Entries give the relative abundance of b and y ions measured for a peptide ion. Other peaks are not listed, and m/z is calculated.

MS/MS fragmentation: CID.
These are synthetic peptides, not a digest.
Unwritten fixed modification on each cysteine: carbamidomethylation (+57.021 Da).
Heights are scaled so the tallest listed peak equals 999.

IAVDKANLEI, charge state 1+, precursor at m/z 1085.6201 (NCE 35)
<pre>
(374.229 3) = y3
(399.224 50) = b4
(527.319 117) = b5
(559.309 16) = y5
(598.356 214) = b6
(687.404 157) = y6
(712.399 202) = b7
(802.430 114) = y7
(825.483 839) = b8
(901.499 105) = y8
(954.525 999) = b9
(972.536 122) = y9
</pre>

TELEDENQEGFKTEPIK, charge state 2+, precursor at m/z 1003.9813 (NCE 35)
<pre>
(344.182 67) = b3
(357.250 521) = y3
(460.266 3) = y8(2+)
(473.224 70) = b4
(486.292 131) = y4
(587.340 430) = y5
(588.251 245) = b5
(645.838 96) = y11(2+)
(710.359 199) = y12(2+)
(710.815 200) = b12(2+)
(715.435 464) = y6
(717.294 117) = b6
(761.339 10) = b13(2+)
(767.873 512) = y13(2+)
(831.337 63) = b7
(832.394 372) = y14(2+)
(862.503 195) = y7
(874.386 37) = b15(2+)
(919.525 999) = y8
(930.929 80) = b16(2+)
(959.395 169) = b8
(1048.567 543) = y9
(1088.438 170) = b9
(1145.459 58) = b10
(1176.626 202) = y10
(1290.669 559) = y11
(1292.528 276) = b11
(1419.711 417) = y12
(1420.623 473) = b12
(1521.670 114) = b13
(1534.738 296) = y13
(1650.713 543) = b14
(1663.781 74) = y14
(1747.766 3) = b15
(1776.865 24) = y15
(1860.850 62) = b16
</pre>

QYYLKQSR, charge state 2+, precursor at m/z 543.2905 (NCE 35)
<pre>
(175.119 89) = y1
(259.656 33) = y4(2+)
(262.151 176) = y2
(292.129 189) = b2
(316.198 68) = y5(2+)
(390.210 552) = y3
(397.730 192) = y6(2+)
(412.719 4) = b6(2+)
(455.193 275) = b3
(456.235 77) = b7(2+)
(479.261 345) = y7(2+)
(518.305 709) = y4
(568.277 104) = b4
(631.389 464) = y5
(696.372 53) = b5
(794.452 999) = y6
(824.430 64) = b6
(911.462 36) = b7
(957.515 85) = y7
</pre>

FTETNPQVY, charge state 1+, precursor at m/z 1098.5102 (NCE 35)
<pre>
(378.166 2) = b3
(409.208 3) = y3
(479.214 4) = b4
(506.261 387) = y4
(593.257 51) = b5
(620.304 37) = y5
(690.309 25) = b6
(721.352 24) = y6
(818.368 88) = b7
(850.394 14) = y7
(917.436 999) = b8
(951.442 2) = y8
</pre>

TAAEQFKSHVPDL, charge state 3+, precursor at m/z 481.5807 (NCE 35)
<pre>
(173.092 57) = b2
(244.129 5) = b3
(247.129 5) = y2
(290.658 1) = y5(2+)
(334.174 1) = y6(2+)
(344.182 98) = y3
(373.172 3) = b4
(388.701 1) = b7(2+)
(398.222 1) = y7(2+)
(443.250 10) = y4
(500.746 27) = b9(2+)
(501.230 27) = b5
(535.785 32) = y9(2+)
(550.280 80) = b10(2+)
(580.309 2) = y5
(598.807 8) = b11(2+)
(600.306 47) = y10(2+)
(635.825 999) = y11(2+)
(648.299 5) = b6
(656.320 79) = b12(2+)
(667.341 4) = y6
(671.344 133) = y12(2+)
(776.394 1) = b7
(795.436 2) = y7
(863.426 1) = b8
(942.504 2) = y8
(1000.485 2) = b9
(1070.563 1) = y9
(1099.553 1) = b10
</pre>

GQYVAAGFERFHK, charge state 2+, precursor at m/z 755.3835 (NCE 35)
<pre>
(284.172 36) = y2
(349.151 290) = b3
(431.240 87) = y3
(432.230 35) = y6(2+)
(448.219 81) = b4
(496.259 35) = y8(2+)
(519.256 100) = b5
(531.778 81) = y9(2+)
(540.267 32) = b10(2+)
(581.312 184) = y10(2+)
(587.341 321) = y4
(590.293 153) = b6
(647.315 100) = b7
(662.844 316) = y11(2+)
(682.331 999) = b12(2+)
(716.384 185) = y5
(726.873 131) = y12(2+)
(794.383 56) = b8
(863.452 254) = y6
(920.474 764) = y7
(923.426 106) = b9
(991.511 631) = y8
(1062.548 744) = y9
(1079.527 158) = b10
(1161.616 179) = y10
(1226.595 295) = b11
(1324.680 70) = y11
(1363.654 208) = b12
(1452.738 5) = y12
</pre>

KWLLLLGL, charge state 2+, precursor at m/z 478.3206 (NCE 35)
<pre>
(189.123 422) = y2
(271.178 1) = b4(2+)
(302.207 441) = y3
(315.182 27) = b2
(384.263 47) = b6(2+)
(412.773 147) = b7(2+)
(415.292 256) = y4
(428.266 233) = b3
(528.376 235) = y5
(541.350 288) = b4
(641.460 50) = y6
(654.434 722) = b5
(767.518 999) = b6
(824.539 336) = b7
(827.539 4) = y7
</pre>

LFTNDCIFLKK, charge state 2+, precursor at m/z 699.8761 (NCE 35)
<pre>
(261.160 82) = b2
(275.208 66) = y2
(324.726 3) = y5(2+)
(362.207 47) = b3
(388.292 61) = y3
(404.741 15) = y6(2+)
(462.255 11) = y7(2+)
(476.250 11) = b4
(519.276 57) = y8(2+)
(535.360 155) = y4
(569.800 999) = y9(2+)
(591.277 142) = b5
(626.823 22) = b10(2+)
(643.334 446) = y10(2+)
(648.444 62) = y5
(751.308 24) = b6
(808.475 392) = y6
(864.392 54) = b7
(923.502 168) = y7
(1011.460 48) = b8
(1037.545 216) = y8
(1124.544 65) = b9
(1138.593 485) = y9
(1252.639 49) = b10
(1285.661 14) = y10
</pre>

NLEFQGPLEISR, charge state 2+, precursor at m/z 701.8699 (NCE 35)
<pre>
(228.134 177) = b2
(262.151 108) = y2
(357.177 276) = b3
(375.235 199) = y3
(450.251 14) = y8(2+)
(504.245 270) = b4
(504.278 270) = y4
(523.785 16) = y9(2+)
(588.306 75) = y10(2+)
(617.362 8) = y5
(632.304 287) = b5
(644.848 42) = y11(2+)
(689.325 106) = b6
(714.414 256) = y6
(771.436 999) = y7
(786.378 6) = b7
(899.462 452) = b8
(899.495 452) = y8
(1028.505 121) = b9
(1046.563 579) = y9
(1141.589 94) = b10
(1175.605 258) = y10
(1228.621 25) = b11
</pre>

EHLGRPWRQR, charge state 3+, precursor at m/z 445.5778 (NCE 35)
<pre>
(134.058 1) = b2(2+)
(152.092 1) = y2(2+)
(175.119 41) = y1
(219.111 1) = b4(2+)
(230.143 4) = y3(2+)
(267.109 144) = b2
(297.161 23) = b5(2+)
(303.178 22) = y2
(323.183 5) = y4(2+)
(371.709 85) = y5(2+)
(380.193 87) = b3
(437.214 15) = b4
(438.727 50) = b7(2+)
(449.760 9) = y6(2+)
(459.279 6) = y3
(478.270 357) = y7(2+)
(516.778 41) = b8(2+)
(534.812 999) = y8(2+)
(580.807 145) = b9(2+)
(593.315 57) = b5
(603.342 37) = y9(2+)
(742.411 14) = y5
(876.448 1) = b7
(898.512 1) = y6
</pre>

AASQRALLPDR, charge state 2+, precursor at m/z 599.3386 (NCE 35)
<pre>
(175.119 144) = y1
(230.114 20) = b3
(290.146 10) = y2
(293.159 1) = b6(2+)
(307.187 3) = y5(2+)
(358.172 7) = b4
(387.199 214) = y3
(420.756 22) = y7(2+)
(484.785 56) = y8(2+)
(500.283 106) = y4
(512.283 7) = b10(2+)
(514.273 83) = b5
(528.301 34) = y9(2+)
(563.820 30) = y10(2+)
(585.310 34) = b6
(613.367 76) = y5
(684.404 167) = y6
(698.394 97) = b7
(811.478 402) = b8
(840.505 5) = y7
(908.531 6) = b9
(968.564 1) = y8
(1023.558 999) = b10
(1055.596 1) = y9
</pre>

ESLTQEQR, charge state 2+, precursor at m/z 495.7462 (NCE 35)
<pre>
(175.119 99) = y1
(217.082 33) = b2
(280.643 15) = y4(2+)
(303.178 339) = y2
(330.166 43) = b3
(331.167 350) = y5(2+)
(387.709 262) = y6(2+)
(431.214 79) = b4
(431.225 79) = y7(2+)
(432.220 999) = y3
(559.272 53) = b5
(560.279 768) = y4
(661.326 631) = y5
(688.315 30) = b6
(774.410 112) = y6
(816.373 32) = b7
(861.442 4) = y7
</pre>

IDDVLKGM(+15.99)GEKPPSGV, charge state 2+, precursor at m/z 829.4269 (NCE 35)
<pre>
(262.140 14) = y3
(344.145 121) = b3
(359.193 101) = y4
(443.214 282) = b4
(456.245 999) = y5
(459.223 20) = y9(2+)
(473.239 28) = b9(2+)
(551.782 139) = y11(2+)
(556.298 285) = b5
(584.340 302) = y6
(608.324 208) = y12(2+)
(650.334 58) = b12(2+)
(657.858 375) = y13(2+)
(684.393 204) = b6
(713.383 285) = y7
(715.371 579) = y14(2+)
(741.414 168) = b7
(742.377 233) = b14(2+)
(770.404 525) = y8
(772.885 225) = y15(2+)
(888.450 110) = b8
(917.440 82) = y9
(945.471 38) = b9
(974.461 883) = y10
(1074.514 195) = b10
(1102.556 236) = y11
(1202.609 673) = b11
(1215.640 131) = y12
(1299.661 37) = b12
(1314.709 12) = y13
(1396.714 33) = b13
(1429.736 21) = y14
(1483.746 5) = b14
(1540.768 13) = b15
(1544.762 3) = y15
</pre>

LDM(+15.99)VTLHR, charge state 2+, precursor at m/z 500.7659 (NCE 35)
<pre>
(175.119 100) = y1
(229.118 51) = b2
(263.658 22) = y4(2+)
(312.178 206) = y2
(313.193 34) = y5(2+)
(376.154 168) = b3
(386.710 999) = y6(2+)
(413.710 19) = b7(2+)
(425.262 241) = y3
(444.224 351) = y7(2+)
(475.222 145) = b4
(526.310 525) = y4
(576.270 71) = b5
(625.378 426) = y5
(689.354 177) = b6
(772.413 119) = y6
(826.413 136) = b7
(887.440 32) = y7
</pre>